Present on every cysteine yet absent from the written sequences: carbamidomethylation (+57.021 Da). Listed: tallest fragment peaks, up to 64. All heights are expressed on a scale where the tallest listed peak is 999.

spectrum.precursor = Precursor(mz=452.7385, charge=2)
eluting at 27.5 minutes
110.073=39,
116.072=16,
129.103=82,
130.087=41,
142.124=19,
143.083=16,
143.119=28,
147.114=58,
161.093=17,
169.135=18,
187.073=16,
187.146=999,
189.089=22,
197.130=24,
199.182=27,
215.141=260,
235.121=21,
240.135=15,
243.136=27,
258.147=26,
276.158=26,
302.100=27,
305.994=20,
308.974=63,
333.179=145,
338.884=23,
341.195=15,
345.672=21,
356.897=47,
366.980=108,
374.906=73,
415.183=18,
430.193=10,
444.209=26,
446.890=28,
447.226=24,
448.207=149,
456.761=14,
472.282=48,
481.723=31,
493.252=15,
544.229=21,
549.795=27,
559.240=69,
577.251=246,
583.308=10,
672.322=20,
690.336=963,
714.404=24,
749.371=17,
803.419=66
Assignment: TLIEN[Deamidated]GEK
ID confidence: very high
Molecular formula: C38H65N9O16
Monoisotopic mass: 903.4549 Da
Precursor error: +8.3 ppm
Bonds covered: 7 of 7
Taxon: Homo sapiens
Stretches of unproven order: none
Assignments:
- 129.103: y1-H2O
- 130.087: y1-NH3
- 147.114: y1
- 187.073: int. GE
- 187.146: a2
- 197.130: b2-H2O
- 215.141: b2
- 243.136: int. IE
- 258.147: y2-H2O
- 276.158: y2
- 302.100: int. EN[Deamidated]G
- 333.179: y3
- 345.672: y6(2+)
- 415.183: int. IEN[Deamidated]G
- 430.193: y4-H2O
- 448.207: y4
- 559.240: y5-H2O
- 577.251: y5
- 672.322: y6-H2O
- 690.336: y6
- 803.419: y7

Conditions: The sample comes from Homo sapiens. Proteins were proteolysed with trypsin. Fragmentation used: HCD.